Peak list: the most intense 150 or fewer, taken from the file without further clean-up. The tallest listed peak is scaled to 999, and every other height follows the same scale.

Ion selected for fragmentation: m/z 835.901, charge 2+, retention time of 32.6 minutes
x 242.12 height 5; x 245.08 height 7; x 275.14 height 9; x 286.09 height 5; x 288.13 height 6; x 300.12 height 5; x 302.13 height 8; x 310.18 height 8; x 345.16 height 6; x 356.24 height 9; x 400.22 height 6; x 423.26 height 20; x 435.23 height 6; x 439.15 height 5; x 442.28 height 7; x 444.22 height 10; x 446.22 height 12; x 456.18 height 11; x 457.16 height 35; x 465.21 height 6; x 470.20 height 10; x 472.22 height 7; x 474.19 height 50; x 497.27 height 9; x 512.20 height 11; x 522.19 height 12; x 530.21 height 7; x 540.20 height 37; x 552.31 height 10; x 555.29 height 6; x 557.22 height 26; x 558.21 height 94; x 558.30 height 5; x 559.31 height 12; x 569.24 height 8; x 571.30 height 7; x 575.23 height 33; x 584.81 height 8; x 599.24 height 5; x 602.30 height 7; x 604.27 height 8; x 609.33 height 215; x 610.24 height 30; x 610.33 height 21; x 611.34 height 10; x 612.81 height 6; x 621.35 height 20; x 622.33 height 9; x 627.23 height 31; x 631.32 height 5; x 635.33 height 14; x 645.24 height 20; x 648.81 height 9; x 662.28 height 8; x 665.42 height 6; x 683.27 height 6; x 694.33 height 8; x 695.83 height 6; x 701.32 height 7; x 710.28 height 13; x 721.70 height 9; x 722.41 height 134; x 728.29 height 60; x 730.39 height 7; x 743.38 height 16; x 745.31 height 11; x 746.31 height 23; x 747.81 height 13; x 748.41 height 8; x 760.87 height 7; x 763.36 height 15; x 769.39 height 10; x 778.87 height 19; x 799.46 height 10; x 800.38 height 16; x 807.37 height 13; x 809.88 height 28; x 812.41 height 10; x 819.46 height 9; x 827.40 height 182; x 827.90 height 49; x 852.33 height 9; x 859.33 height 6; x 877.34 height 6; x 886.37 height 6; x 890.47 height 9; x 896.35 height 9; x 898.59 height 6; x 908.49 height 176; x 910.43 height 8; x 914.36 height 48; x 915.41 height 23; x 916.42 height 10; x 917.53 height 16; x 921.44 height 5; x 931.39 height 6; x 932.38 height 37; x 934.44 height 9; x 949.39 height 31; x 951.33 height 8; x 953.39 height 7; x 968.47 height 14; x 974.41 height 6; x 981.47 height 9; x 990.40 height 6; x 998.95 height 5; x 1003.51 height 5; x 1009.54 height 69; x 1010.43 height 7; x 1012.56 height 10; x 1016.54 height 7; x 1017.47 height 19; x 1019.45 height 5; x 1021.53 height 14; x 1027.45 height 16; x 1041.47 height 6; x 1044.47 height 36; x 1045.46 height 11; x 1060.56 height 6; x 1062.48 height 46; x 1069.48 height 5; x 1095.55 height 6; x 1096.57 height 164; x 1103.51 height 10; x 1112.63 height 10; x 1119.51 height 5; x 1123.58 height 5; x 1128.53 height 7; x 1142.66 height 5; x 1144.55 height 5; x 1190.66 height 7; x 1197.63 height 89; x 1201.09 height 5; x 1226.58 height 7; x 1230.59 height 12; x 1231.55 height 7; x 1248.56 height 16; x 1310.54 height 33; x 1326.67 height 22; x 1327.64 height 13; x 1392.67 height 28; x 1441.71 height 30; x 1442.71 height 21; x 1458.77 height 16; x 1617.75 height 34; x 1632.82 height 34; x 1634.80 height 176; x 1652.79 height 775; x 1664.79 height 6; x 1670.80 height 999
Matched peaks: y2 at 310.18 | y3 at 423.26 | b4-H2O at 456.18 | b4-NH3 at 457.16 | b4 at 474.19 | y4 at 552.31 | b5-H2O at 557.22 | b5-NH3 at 558.21 | b5 at 575.23 | y5 at 609.33 | y5 13C at 610.33 | y5 13C2 at 611.34 | b6-NH3 at 645.24 | y6 at 722.41 | b7-H2O at 745.31 | y13-NH3++ at 763.36 | parent-NH3++ at 827.40 | parent-NH3++ 13C at 827.90 | y7-H2O at 890.47 | y7 at 908.49 | b8-H2O at 931.39 | b8-NH3 at 932.38 | b8 at 949.39 | y8 at 1009.54 | b9-H2O at 1044.47 | b9-NH3 at 1045.46 | b9 at 1062.48 | y9 at 1096.57 | b10 at 1119.51 | y10 at 1197.63 | b11 at 1248.56 | y11 at 1326.67 | y12 at 1441.71 | y12 13C at 1442.71 | parent at 1670.80
Assignment: QTDETSTWIGELYK (confidence 99%)
Elemental formula: C74H111N17O27; Monoisotopic mass: 1669.7835 Da; Cleavages seen: 11 of 13; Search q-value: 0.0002; Order not shown by the fragments: Q1-T2, Y13-K14

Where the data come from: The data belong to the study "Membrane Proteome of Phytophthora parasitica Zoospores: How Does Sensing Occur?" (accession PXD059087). The sample originates from Phytophthora nicotianae. Proteins were cut into peptides with trypsin. The mass spectrometer used for acquisition was timsTOF Pro.